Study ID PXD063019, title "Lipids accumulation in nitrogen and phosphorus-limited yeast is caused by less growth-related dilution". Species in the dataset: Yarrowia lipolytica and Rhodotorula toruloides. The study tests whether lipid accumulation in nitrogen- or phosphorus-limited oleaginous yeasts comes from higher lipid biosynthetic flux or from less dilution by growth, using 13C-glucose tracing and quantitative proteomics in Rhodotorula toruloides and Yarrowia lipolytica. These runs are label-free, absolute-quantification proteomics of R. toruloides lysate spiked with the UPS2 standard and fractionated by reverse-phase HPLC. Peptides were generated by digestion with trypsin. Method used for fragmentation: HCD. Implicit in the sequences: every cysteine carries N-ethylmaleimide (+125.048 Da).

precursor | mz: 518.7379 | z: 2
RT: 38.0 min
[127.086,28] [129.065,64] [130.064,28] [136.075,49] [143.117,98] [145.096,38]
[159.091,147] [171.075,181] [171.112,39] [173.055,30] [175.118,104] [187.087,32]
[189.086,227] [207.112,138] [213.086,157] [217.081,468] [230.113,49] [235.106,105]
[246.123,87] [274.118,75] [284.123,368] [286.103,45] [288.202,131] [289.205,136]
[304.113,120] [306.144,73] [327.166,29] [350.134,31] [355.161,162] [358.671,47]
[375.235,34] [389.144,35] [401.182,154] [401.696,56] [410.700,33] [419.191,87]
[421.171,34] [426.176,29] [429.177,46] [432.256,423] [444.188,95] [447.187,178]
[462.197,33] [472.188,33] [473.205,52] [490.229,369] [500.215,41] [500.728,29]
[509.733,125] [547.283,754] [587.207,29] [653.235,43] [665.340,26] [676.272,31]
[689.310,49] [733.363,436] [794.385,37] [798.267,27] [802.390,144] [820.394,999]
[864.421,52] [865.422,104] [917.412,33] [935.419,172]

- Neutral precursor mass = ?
  Take the m/z, subtract 1.00728, multiply what remains by 2, and you get 1035.461 Da.

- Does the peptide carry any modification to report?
  No, there is none to report.

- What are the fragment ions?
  {"175.118": "y1 +R", "288.202": "y2 +L", "375.235": "y3 +S", "432.256": "y4 +G", "547.283": "y5 +D", "733.363": "y6 +W", "820.394": "y7 +S", "410.700": "y7²⁺", "935.419": "y8 +D", "217.081": "b2 +TD", "304.113": "b3 +S", "358.671": "y6-NH3²⁺", "802.390": "y7-H2O", "401.696": "y7-H2O²⁺", "917.412": "y8-H2O", "286.103": "b3-H2O", "587.207": "b5-H2O", "189.086": "a2", "509.733": "p-H2O²⁺", "173.055": "DG internal", "246.123": "SW-CO internal", "274.118": "SW internal", "389.144": "DSW internal", "159.091": "W immonium"}

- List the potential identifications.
  TDSWDGSLR (prob. 99%)

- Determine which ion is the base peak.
  m/z 820.394 is due to y7, that is, the last 7 residues (SWDGSLR), charge 1+.

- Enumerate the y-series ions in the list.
  y1, y2, y3, y4, y5, y6, y7 and y8.